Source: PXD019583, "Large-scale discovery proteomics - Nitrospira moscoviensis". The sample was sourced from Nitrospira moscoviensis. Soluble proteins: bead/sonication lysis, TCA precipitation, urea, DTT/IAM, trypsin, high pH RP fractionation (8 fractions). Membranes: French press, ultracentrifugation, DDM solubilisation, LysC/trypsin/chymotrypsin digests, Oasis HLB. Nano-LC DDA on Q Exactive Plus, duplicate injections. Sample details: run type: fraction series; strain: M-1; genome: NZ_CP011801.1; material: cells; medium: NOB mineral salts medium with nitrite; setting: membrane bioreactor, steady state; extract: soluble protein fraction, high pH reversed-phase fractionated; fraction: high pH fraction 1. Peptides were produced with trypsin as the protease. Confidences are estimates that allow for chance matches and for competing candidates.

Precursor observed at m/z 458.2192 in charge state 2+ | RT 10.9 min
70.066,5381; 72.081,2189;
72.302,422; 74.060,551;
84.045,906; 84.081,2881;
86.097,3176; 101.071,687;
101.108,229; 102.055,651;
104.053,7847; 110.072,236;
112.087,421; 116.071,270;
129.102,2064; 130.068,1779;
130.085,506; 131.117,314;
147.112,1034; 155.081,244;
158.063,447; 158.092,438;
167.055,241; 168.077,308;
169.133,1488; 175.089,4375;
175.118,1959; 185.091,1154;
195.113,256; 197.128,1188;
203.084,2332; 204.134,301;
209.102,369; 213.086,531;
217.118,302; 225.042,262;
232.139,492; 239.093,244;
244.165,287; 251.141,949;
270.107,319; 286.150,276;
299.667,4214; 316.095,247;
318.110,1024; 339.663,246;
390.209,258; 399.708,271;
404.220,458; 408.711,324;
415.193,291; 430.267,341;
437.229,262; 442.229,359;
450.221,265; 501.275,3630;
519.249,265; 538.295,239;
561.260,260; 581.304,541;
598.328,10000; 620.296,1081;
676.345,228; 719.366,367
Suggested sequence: MADPPTQR, probable, 95%
Mods: none; Elemental formula: C37H62N12O13S; Matched intensity: 64%; Backbone bonds with an ion: 5 of 7; Organism: Nitrospira moscoviensis
Identified fragments:
  70.066 immonium P
  74.060 immonium T
  84.045 immonium Q-17
  101.071 immonium Q
  104.053 immonium M
  112.087 immonium R-17
  158.092 y1-17
  175.089 a2
  175.118 y1
  185.091 internal DP-28
  195.113 internal PP
  203.084 b2
  213.086 internal DP
  251.141 y4(2+)
  286.150 y2-17
  299.667 y5(2+)
  318.110 b3
  404.220 y3
  501.275 y4
  581.304 y5-17
  598.328 y5
Apparently also in the isolation window: VPVTEASGR, 2+, precursor 458.25. Ions: b2 197.128, y2 232.139, y4 390.209, y5 519.249, y6 620.296, y7 719.366